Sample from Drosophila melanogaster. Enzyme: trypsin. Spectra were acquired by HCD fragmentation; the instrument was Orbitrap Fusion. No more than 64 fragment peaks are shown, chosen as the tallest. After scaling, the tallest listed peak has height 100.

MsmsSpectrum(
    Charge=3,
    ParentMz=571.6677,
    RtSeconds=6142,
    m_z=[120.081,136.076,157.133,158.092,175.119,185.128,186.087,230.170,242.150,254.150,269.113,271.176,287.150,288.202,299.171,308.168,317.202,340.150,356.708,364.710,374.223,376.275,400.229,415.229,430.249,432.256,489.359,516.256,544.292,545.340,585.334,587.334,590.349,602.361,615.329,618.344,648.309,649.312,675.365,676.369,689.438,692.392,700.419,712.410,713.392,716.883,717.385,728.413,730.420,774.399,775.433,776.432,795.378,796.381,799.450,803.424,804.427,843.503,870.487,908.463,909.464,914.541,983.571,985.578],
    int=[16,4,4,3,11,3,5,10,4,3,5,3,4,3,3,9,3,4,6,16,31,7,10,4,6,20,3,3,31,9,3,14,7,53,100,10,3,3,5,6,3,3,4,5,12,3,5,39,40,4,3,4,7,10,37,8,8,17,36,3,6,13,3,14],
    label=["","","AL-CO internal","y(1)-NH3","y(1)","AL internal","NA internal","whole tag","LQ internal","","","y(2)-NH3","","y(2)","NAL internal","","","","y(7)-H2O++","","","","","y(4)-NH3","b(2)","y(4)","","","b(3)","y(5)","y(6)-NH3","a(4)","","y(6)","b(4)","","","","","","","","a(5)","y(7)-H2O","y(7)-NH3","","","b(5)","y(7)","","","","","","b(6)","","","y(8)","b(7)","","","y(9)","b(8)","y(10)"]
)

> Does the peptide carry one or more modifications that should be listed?
Reportable modification: yes; a TMT 6/10/11-plex tag on the N-terminus.

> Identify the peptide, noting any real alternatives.
1. (tmt)-AENALAALQGIGSIR (0.99)